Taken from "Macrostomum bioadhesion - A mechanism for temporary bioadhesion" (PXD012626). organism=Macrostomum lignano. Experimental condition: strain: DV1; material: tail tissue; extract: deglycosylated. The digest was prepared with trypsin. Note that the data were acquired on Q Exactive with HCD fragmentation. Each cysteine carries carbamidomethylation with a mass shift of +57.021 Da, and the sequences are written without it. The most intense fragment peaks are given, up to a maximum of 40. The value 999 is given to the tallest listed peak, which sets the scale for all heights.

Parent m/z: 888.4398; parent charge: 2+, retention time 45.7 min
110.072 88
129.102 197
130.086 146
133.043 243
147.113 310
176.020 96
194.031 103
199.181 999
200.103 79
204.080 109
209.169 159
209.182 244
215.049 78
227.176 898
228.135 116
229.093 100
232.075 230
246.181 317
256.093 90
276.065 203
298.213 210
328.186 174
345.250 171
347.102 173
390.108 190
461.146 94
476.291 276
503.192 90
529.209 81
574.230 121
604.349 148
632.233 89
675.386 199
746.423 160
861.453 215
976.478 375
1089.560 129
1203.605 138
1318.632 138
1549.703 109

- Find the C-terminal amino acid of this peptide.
  Lysine, written K.

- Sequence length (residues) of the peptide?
  The peptide has 16 residues.

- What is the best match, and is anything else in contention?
  ILACDNLDDAAQMVVK
How sure: 99%
Alternative assignments: none found

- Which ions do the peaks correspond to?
  129.102 [y1-H2O]; 130.086 [y1-NH3]; 133.043 [imm. C(cam)]; 147.113 [y1]; 199.181 [a2]; 200.103 [int(AQ)]; 204.080 [int(AC-CO)]; 227.176 [b2]; 228.135 [int(NL)]; 232.075 [int(AC)]; 246.181 [y2]; 276.065 [int(CD)]; 298.213 [b3]; 345.250 [y3]; 347.102 [int(ACD)]; 390.108 [int(CDN)]; 461.146 [int(ACDN)]; 476.291 [y4]; 503.192 [int(CDNL)]; 604.349 [y5]; 675.386 [y6]; 746.423 [y7]; 861.453 [y8]; 976.478 [y9]; 1089.560 [y10]; 1203.605 [y11]; 1318.632 [y12]; 1549.703 [y14]

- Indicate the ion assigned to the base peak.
  Ion: a2. m/z: 199.181. Corresponds to the first 2 residues (IL), charge 1+, minus CO.